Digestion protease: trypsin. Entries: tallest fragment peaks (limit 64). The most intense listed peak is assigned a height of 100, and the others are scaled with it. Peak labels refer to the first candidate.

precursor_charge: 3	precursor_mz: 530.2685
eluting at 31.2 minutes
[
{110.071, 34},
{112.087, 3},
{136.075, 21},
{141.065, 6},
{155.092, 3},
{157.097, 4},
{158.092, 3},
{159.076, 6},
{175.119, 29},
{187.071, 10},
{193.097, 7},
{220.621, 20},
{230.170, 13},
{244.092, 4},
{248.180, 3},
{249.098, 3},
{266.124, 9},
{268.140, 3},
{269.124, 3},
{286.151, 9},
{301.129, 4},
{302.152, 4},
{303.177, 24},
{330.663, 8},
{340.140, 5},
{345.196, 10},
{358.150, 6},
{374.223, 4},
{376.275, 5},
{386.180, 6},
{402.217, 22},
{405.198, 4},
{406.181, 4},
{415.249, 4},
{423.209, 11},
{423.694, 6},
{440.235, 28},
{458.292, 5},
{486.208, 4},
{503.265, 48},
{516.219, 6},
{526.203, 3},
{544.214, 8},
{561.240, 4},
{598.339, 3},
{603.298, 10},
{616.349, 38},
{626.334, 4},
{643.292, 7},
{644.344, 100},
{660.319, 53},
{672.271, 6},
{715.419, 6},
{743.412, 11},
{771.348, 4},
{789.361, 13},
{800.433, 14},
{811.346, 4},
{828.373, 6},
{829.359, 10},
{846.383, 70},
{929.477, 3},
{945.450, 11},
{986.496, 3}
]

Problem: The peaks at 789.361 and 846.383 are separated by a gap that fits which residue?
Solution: A gap of 57.022 fits glycine (G), residue mass 57.021.

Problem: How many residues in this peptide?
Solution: It contains 12 residues.

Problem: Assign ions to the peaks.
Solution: y1 175.119, y2 303.177, y3 440.235, y3(2+) 220.621, y4 603.298, y4(2+) 302.152, y5 660.319, y5(2+) 330.663, y6 789.361, y7 846.383, y7(2+) 423.694, y8 945.450, b1 345.196, b2 402.217, b4 644.344, b5 743.412, b6 800.433, b7 929.477, b8 986.496, y1-NH3 158.092, y2-NH3 286.151, y3-NH3 423.209, y5-NH3 643.292, y6-H2O 771.348, y6-H2O(2+) 386.180, y7-H2O 828.373, y7-NH3 829.359, b4-H2O 626.334, a2 374.223, a3 503.265, a4 616.349, a5 715.419, internal-VG 157.097, internal-GE-CO 159.076, internal-GE 187.071, internal-GEG 244.092, internal-HQ 266.124, internal-YH 301.129, internal-GYH 358.150, internal-GYHQ 486.208, H immonium 110.071, R-NH3 immonium 112.087, Y immonium 136.075, tag ion 230.170

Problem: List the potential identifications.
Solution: (tmt)-DGEIVGEGYHQR
Confidence: near certain, 99%